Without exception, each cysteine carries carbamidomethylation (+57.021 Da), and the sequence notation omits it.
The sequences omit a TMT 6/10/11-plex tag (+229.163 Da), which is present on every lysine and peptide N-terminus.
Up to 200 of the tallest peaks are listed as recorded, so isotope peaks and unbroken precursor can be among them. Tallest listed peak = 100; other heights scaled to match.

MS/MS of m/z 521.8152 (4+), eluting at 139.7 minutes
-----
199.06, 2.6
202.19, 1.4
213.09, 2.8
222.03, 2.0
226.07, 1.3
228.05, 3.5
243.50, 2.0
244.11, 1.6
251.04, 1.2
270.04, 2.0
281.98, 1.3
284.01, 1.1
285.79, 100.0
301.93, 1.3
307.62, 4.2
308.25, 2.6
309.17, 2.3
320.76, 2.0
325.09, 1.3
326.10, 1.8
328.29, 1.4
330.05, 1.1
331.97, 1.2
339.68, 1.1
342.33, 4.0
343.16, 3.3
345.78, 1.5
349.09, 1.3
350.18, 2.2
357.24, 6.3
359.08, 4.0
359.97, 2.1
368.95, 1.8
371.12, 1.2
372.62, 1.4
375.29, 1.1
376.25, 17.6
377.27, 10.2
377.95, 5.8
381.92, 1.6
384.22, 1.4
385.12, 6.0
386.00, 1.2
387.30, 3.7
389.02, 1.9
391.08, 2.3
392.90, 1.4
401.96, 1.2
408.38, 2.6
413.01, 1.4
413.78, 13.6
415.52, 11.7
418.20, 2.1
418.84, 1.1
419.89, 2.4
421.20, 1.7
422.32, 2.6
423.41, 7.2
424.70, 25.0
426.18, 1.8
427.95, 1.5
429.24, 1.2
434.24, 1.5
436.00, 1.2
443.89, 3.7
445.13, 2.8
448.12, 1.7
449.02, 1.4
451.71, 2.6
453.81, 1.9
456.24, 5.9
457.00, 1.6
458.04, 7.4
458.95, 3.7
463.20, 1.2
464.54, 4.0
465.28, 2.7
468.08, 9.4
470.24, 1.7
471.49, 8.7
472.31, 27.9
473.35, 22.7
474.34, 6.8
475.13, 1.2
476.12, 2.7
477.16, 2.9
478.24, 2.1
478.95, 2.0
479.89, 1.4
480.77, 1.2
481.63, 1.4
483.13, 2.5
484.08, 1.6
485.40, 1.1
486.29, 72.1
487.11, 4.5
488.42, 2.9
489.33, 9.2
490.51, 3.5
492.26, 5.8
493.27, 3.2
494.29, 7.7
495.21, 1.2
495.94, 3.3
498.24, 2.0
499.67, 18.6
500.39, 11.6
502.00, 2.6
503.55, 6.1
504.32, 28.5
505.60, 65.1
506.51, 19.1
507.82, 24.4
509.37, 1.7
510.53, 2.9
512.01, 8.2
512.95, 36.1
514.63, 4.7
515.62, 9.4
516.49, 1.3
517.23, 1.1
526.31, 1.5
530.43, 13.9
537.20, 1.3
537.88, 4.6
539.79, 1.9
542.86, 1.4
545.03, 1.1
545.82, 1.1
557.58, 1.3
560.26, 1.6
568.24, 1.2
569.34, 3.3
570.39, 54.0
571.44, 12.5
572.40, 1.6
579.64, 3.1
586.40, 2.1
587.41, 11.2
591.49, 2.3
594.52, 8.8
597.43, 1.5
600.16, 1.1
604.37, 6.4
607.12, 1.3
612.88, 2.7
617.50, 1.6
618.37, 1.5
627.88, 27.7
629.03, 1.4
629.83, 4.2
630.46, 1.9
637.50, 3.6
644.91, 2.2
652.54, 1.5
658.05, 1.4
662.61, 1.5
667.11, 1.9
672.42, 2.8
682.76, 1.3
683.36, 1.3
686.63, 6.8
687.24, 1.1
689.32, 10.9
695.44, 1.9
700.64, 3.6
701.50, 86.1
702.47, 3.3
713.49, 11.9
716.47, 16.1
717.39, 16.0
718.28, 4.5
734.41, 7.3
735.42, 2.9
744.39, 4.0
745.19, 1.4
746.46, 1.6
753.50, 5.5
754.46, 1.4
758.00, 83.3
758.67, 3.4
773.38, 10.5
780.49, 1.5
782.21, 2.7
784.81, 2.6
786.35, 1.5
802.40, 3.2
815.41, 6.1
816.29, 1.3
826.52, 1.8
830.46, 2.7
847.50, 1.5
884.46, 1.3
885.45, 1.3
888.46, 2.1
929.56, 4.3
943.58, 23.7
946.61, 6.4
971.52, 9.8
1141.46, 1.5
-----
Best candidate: TSVPVLDAELFIPPK - 99%
Calculated monoisotopic mass: 2083.2335 Da
Mass error: -0.9 ppm
Cleavages seen: 10 of 14
Organism: Homo sapiens
Precursor neutral mass: 2083.232 Da
Interpreted peaks: y3^2+ 285.79, y1 376.25, b6^2+ 413.78, b2 418.20, b7^2+ 471.49, y6^2+ 472.31, y2 473.35, y2 M+1 474.34, a3 489.33, y3 570.39, b10^2+ 627.88, y9^2+ 629.83, b11^2+ 701.50, b5 713.49, b12^2+ 758.00, y5 830.46, y6 943.58

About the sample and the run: This sample is of Homo sapiens origin. Protease used: trypsin. Fragmentation: CID; instrument: Orbitrap Fusion Lumos. Expect fragment mass errors of up to 0.5 m/z.